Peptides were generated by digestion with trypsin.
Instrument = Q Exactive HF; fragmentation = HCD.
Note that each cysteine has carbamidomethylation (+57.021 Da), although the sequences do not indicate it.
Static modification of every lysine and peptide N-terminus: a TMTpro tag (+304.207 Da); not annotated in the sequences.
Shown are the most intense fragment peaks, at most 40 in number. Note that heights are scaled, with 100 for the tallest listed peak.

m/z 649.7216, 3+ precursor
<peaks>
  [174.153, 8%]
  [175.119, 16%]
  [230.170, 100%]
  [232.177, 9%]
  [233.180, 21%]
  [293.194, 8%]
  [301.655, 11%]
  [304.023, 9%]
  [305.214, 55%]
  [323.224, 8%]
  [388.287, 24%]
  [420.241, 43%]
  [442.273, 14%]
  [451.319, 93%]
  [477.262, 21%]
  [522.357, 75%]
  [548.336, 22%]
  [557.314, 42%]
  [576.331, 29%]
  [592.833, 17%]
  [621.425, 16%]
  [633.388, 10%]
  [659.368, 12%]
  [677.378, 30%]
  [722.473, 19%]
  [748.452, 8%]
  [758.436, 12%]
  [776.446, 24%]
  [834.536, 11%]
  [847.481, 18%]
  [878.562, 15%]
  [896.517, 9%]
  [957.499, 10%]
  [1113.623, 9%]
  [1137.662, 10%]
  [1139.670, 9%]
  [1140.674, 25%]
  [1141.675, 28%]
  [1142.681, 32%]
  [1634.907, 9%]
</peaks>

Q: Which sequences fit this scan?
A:
- KTCDALQAK 99%

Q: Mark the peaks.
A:
intact tag 305.214
y(1)+ 451.319
y(2)+ 522.357
b(4)++ 557.314
b(5)++ 592.833
y(3)-NH3+ 633.388
y(5)+ 834.536
b(4)+ 1113.623

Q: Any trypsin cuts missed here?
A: The peptide has 1, after K1.